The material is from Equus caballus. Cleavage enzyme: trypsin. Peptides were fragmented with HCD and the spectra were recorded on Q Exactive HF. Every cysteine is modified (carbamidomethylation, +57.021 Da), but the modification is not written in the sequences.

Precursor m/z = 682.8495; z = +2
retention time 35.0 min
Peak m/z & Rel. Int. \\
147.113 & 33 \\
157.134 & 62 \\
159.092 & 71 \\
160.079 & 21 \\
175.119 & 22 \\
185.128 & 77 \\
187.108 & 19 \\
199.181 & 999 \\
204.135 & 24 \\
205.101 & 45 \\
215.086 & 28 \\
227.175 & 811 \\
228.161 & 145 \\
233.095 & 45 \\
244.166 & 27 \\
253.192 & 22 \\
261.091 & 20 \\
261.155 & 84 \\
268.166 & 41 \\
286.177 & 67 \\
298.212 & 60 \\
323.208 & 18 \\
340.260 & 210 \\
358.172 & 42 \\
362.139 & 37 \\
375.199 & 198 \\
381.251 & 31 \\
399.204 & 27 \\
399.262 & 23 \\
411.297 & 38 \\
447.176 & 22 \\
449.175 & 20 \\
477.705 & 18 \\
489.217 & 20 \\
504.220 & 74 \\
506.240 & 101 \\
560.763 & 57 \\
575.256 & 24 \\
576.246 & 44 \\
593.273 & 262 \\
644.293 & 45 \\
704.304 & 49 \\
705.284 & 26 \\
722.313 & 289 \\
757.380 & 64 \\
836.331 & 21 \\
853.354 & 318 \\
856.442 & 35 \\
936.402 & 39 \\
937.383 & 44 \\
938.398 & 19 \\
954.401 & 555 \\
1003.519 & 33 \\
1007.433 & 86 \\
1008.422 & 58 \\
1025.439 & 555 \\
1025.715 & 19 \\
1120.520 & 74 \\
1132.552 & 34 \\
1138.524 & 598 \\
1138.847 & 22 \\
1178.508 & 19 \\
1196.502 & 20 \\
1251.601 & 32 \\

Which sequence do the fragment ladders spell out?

The precursor, m/z 682.8495 with charge state 2+, has neutral mass 1363.684 Da.

y ions in order from the C-terminus, measured from water plus a proton (19.018):
y1 147.113: +128.095 = K
y2 204.135: +57.022 = G
y3 261.155: +57.020 = G
y4 375.199: +114.044 = N
y5 506.240: +131.041 = M
y6 593.273: +87.033 = S
y7 722.313: +129.040 = E
y8 853.354: +131.041 = M
y9 954.401: +101.047 = T
y10 1025.439: +71.038 = A
y11 1138.524: +113.085 = L/I
y12 1251.601: +113.077 = L/I
From the last y ion to the intact peptide (MH+): 113.09 = L/I

Start at 1.007 (a proton) and follow the b series from the N-terminus:
b2 227.175: +226.168 = perhaps L/I + L/I
b3 340.260: +113.085 = L/I
b4 411.297: +71.037 = A

We match the spectrum to LILATMESMNGGK, calculated mass 1363.684 Da. Caveat: nothing in these steps tells L from I.

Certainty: firm, 99%
Ions assigned: 147.113 (y1) | 157.134 (int LA-CO) | 185.128 (int LA) | 187.108 (y2-NH3) | 199.181 (a2) | 204.135 (y2) | 205.101 (int TM-CO) | 215.086 (int TM-H2O) | 227.175 (b2) | 233.095 (int TM) | 261.091 (int ME) | 261.155 (y3) | 268.166 (int LAT-H2O) | 286.177 (int LAT) | 298.212 (int ILA) | 340.260 (b3) | 358.172 (y4-NH3) | 362.139 (int TME) | 375.199 (y4) | 399.262 (int ILAT) | 411.297 (b4) | 477.705 (y9++) | 489.217 (y5-NH3) | 504.220 (y10-H2O++) | 506.240 (y5) | 560.763 (y11-H2O++) | 575.256 (y6-H2O) | 576.246 (y6-NH3) | 593.273 (y6) | 704.304 (y7-H2O) | 705.284 (y7-NH3) | 722.313 (y7) | 836.331 (y8-NH3) | 853.354 (y8) | 937.383 (y9-NH3) | 954.401 (y9) | 1007.433 (y10-H2O) | 1008.422 (y10-NH3) | 1025.439 (y10) | 1120.520 (y11-H2O) | 1138.524 (y11) | 1251.601 (y12)